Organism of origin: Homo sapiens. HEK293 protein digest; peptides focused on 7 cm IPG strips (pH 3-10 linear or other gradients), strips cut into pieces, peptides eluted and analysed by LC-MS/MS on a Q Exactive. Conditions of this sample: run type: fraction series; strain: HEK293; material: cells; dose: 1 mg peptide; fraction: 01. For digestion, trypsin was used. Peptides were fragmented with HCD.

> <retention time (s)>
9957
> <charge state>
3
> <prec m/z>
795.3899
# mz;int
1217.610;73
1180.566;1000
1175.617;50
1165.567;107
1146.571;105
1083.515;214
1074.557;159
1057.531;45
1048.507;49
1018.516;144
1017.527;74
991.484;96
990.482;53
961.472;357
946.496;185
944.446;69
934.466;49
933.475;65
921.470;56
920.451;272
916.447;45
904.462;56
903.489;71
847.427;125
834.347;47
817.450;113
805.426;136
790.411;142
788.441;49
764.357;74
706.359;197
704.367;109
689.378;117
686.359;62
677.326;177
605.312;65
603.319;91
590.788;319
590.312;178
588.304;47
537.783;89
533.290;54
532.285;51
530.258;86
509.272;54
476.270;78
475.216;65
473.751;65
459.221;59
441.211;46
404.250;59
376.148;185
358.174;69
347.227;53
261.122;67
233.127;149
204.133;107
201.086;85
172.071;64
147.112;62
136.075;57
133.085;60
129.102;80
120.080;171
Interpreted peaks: 147.112 [y1] | 347.227 [y3] | 476.270 [y4] | 605.312 [y5] | 706.359 [y6] | 805.426 [y7] | 1083.515 [y9] | 1180.566 [y10] | 590.788 [y10 2+] | 920.451 [b8] | 129.102 [y1-H2O] | 358.174 [internal PPY] | 376.148 [internal PYD] | 459.221 [internal PPYT] | 475.216 [internal PYDV] | 530.258 [internal PPYTA] | 677.326 [internal PPYTAF] | 120.080 [immonium F] | 136.075 [immonium Y]
Interpretation: [Carbamyl]-SPPYTAFLGNLPYDVTEESIK - 0.99
Modified residues: carbamylation on the N-terminus; Chemical formula: C109H162N24O36; Share of listed intensity explained: 45%; Bond coverage: 9 of 20; Species: Homo sapiens; Neutral mass: 2383.148 Da